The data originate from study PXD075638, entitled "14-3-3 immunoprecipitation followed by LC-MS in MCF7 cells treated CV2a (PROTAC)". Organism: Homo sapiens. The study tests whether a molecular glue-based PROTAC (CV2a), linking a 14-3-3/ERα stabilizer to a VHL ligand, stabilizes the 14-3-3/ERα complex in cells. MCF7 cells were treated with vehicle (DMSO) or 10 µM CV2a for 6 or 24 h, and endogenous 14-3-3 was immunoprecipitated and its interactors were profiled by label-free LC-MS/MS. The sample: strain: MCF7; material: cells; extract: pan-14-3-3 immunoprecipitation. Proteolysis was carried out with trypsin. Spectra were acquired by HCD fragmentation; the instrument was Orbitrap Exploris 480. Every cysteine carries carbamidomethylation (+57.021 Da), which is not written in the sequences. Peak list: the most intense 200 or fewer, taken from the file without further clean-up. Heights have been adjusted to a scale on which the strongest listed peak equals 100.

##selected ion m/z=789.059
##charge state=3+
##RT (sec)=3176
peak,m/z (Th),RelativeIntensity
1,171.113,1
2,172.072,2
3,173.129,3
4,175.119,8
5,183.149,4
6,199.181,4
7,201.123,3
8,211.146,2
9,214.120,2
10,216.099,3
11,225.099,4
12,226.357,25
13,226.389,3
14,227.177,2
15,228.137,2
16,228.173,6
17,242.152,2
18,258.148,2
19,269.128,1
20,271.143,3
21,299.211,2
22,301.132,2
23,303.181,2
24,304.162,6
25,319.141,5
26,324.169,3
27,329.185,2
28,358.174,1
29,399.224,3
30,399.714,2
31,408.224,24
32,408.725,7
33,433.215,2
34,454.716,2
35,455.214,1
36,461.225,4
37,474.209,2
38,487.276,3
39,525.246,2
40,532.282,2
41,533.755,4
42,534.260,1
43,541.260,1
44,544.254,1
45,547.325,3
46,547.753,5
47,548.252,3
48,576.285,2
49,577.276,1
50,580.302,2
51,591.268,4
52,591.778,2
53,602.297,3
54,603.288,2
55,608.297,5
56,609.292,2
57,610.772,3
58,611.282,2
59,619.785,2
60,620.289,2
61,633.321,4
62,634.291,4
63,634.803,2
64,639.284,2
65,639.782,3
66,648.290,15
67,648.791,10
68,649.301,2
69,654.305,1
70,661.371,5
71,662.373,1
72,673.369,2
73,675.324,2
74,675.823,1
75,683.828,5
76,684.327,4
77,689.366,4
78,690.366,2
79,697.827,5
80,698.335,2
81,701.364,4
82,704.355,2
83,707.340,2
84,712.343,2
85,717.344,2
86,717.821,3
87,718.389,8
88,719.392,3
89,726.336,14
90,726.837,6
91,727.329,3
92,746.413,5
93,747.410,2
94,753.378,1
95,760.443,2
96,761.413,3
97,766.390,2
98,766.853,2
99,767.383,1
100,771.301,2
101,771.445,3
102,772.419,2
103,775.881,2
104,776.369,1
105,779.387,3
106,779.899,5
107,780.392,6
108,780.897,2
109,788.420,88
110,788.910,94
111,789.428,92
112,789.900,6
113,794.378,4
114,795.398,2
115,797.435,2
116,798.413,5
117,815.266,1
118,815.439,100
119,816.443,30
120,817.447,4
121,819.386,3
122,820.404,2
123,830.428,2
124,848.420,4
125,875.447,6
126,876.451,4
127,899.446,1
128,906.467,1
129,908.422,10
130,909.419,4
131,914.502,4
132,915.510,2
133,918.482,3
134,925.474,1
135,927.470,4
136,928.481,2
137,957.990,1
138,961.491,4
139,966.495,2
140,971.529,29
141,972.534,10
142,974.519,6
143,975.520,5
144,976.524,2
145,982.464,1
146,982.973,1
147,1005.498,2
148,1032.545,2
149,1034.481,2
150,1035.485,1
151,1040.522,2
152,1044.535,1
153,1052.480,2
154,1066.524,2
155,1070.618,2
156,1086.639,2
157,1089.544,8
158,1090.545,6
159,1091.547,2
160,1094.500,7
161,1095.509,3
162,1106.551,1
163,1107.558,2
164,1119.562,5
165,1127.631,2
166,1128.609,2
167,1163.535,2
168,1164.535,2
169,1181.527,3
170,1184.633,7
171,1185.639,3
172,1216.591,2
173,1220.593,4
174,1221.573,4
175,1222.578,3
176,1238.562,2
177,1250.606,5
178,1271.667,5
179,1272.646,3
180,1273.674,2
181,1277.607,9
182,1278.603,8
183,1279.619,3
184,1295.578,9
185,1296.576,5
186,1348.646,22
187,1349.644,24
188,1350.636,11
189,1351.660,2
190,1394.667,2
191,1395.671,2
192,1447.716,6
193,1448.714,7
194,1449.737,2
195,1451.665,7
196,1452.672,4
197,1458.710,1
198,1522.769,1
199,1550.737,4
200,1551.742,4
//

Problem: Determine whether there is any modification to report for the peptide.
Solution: The answer is no.

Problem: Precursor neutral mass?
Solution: The expression (m/z − 1.00728) × 3 evaluates to 2364.155 Da.

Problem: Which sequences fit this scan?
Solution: {"SHVHFWNWSGGVGVPGNGTLTR": 0.99}

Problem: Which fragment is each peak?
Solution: y8 815.439, y8 iso1 816.443, y10 971.529, y8^2+ 408.224, b11^2+ 648.290, b13^2+ 726.336, b7 908.422, y10 iso1 972.534, b11^2+ iso1 648.791, b11 1295.578, y7 718.389, y1 175.119, y8^2+ iso1 408.725, y13 1184.633, b13 1451.665, b8 1094.500, b13^2+ iso1 726.837, b5 608.297, y8-17 798.413, b8^2+ 547.753, b11 iso1 1296.576, y6 661.371, b12^2+ 697.827, y14 1271.667, b2 225.099, b13 iso1 1452.672, b9^2+ 591.268, b6 794.378, y9 914.502, y8 iso2 817.447, b7 iso1 909.419, y7-17 701.364, b4 461.225, b14 1550.737, b14 iso1 1551.742, b8 iso1 1095.509, b13-17^2+ 717.821, b3 324.169, b10-18^2+ 610.772, y8-18^2+ 399.224, y13 iso1 1185.639, y7 iso1 719.392, internal-GGVG 271.143, b9 1181.527, y5 547.325, b8^2+ iso1 548.252, b11-17^2+ 639.782, y8-17^2+ 399.714, b12^2+ iso1 698.335, b7^2+ 454.716, y12 1127.631, b10^2+ iso1 620.289, internal-WN 301.132, b14^2+ 775.881, a5 580.302, internal-GN 172.072, b10 1238.562, y9 iso1 915.510, y8-18 797.435, b11-18^2+ 639.284, b9-18 1163.535, internal-GGV 214.120, b10^2+ 619.785, b9-18 iso1 1164.535, b7^2+ iso1 455.214, b6-18 776.369, y6 iso1 662.373, internal-PGN 269.128
Probably co-isolated: KVAGMDVELTVEER, 2+, precursor 788.41. Ions: b2 228.173, b3 299.211, y2 304.162, b6 602.297, y5 633.321, y7 875.447, y8 974.519, y9 1089.544, y10 1220.593, b12 1272.646, y11 1277.607, y12 1348.646, y13 1447.716